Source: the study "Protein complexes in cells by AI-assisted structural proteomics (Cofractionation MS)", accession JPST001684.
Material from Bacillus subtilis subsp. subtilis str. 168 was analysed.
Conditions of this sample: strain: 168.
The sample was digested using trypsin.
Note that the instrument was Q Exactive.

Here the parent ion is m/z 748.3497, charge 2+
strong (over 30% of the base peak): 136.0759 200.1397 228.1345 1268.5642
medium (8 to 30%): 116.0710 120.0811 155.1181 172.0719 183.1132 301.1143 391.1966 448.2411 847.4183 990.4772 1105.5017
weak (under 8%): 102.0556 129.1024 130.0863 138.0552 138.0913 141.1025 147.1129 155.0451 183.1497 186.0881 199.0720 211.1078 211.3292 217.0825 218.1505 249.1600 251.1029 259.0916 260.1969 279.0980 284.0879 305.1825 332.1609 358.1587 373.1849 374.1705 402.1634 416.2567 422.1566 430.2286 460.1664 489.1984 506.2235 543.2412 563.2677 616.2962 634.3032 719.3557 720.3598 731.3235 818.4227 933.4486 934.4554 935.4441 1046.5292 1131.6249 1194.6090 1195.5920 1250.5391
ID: NLYDE(+14.02)VNADE(+14.02)SAK - 0.90
Mods: methylation on E5 and methylation on E10; Calculated mass: 1494.6838 Da; Error: +0.7 ppm; Matched intensity: 72%; Cleavages seen: 10 of 12; Source protein: UPF0342 protein YheA (yheA, O07542); Location: 27-39; Species: Bacillus subtilis; Neutral mass: 1494.685 Da
Interpreted peaks:
- y1-H2O, 129.1024
- y1-NH3, 130.0863
- Imm-Y, 136.0759
- y1, 147.1129
- internal NA, 186.0881
- a2, 200.1397
- b2-NH3, 211.1078
- y2, 218.1505
- b2, 228.1345
- internal YD-CO, 251.1029
- internal DE(+14.02), 259.0916
- internal YD, 279.0980
- internal NAD, 301.1143
- y3, 305.1825
- internal DE(+14.02)V, 358.1587
- b3-H2O, 373.1849
- b3-NH3, 374.1705
- b3, 391.1966
- internal YDE(+14.02), 422.1566
- y4-H2O, 430.2286
- y4, 448.2411
- b4-NH3, 489.1984
- b4, 506.2235
- y5, 563.2677
- y6-H2O, 616.2962
- y6, 634.3032
- b6-NH3, 731.3235
- y8, 847.4183
- y9, 990.4772
- y10, 1105.5017
- y11, 1268.5642